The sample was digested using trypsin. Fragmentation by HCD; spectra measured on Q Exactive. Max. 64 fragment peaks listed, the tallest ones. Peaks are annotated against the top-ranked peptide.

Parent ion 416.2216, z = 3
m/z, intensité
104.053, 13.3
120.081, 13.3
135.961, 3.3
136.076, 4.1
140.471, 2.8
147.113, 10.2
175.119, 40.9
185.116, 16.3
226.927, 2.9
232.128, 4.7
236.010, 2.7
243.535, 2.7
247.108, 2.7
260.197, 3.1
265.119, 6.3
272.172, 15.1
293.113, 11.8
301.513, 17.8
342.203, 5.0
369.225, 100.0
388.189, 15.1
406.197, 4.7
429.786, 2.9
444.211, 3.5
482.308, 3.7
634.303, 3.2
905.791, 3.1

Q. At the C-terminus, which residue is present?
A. It is arginine (R).

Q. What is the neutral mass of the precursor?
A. Subtract 1.00728 from the m/z and multiply the result by 3: 1245.643 Da.

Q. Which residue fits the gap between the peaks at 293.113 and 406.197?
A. The gap equals 113.084 and corresponds to leucine or isoleucine (L/I), which has a residue mass of 113.084.

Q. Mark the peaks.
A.
m/z 175.119: y1 +R
m/z 272.172: y2 +P
m/z 369.225: y3 +P
m/z 185.116: y3(2+)
m/z 482.308: y4 +I
m/z 293.113: b2 +EY
m/z 406.197: b3 +L
m/z 634.303: b5 +LD
m/z 388.189: b3-H2O
m/z 265.119: a2
m/z 342.203: internal LLD
m/z 104.053: M immonium
m/z 136.076: Y immonium

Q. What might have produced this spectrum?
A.
1) EYLLDMIPPR, near certain